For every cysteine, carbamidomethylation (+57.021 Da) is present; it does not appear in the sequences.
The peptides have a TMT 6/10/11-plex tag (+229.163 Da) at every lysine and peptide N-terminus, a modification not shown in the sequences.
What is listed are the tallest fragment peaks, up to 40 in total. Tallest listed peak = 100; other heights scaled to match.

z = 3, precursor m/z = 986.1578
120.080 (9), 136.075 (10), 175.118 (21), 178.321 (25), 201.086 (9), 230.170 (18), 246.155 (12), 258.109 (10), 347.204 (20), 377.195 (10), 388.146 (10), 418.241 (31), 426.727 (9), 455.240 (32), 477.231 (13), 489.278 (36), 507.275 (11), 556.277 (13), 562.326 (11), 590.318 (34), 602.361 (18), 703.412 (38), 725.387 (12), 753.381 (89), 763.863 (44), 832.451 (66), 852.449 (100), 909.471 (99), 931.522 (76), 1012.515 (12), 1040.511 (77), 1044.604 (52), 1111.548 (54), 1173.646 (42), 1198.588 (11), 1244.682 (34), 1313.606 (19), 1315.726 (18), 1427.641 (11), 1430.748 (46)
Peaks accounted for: 175.12 [y1 +R], 246.16 [y2 +A], 347.20 [y3 +T], 418.24 [y4 +A], 489.28 [y5 +A], 602.36 [y6 +I], 703.41 [y7 +T], 832.45 [y8 +E], 931.52 [y9 +V], 1044.60 [y10 +L], 1173.65 [y11 +E], 1244.68 [y12 +A], 1315.73 [y13 +A], 1430.75 [y14 +D], 477.23 [b2 +SC], 590.32 [b3 +L], 753.38 [b4 +Y], 852.45 [b5 +V], 909.47 [b6 +G], 1040.51 [b7 +M], 1111.55 [b8 +A], 1198.59 [b9 +S], 1313.61 [b10 +D], 1427.64 [b11 +N], 562.33 [a3], 725.39 [a4], 1012.52 [a7], 201.09 [internal-AE], 258.11 [internal-DAA], 388.15 [internal-ASDN], 136.08 [Imm-Y], 230.17 [whole tag]
Top candidate: SCLYVGMASDNVDAAELVETIAATAR
Certainty: high, 99%
Close rivals: none found
Modifications: only the fixed ones | Calculated mass: 2955.4521 Da | Bonds covered: 24 of 25 | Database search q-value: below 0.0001 | Protein: Pyridoxal-dependent decarboxylase domain-containing protein 1 (PDXDC1, Q6P996) | Location: 572-597 | Species: Homo sapiens | Precursor neutral mass: 2955.452 Da

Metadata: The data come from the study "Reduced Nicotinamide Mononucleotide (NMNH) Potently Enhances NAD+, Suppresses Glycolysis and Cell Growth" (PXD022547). The material is from Homo sapiens. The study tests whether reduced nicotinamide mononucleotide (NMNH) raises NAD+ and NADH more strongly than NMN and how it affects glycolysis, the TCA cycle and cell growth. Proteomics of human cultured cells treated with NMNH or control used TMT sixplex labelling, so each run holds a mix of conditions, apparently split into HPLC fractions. Sample details: material: cultured cells. Digestion of the proteins employed trypsin. Instrument: Orbitrap Fusion Lumos, HCD.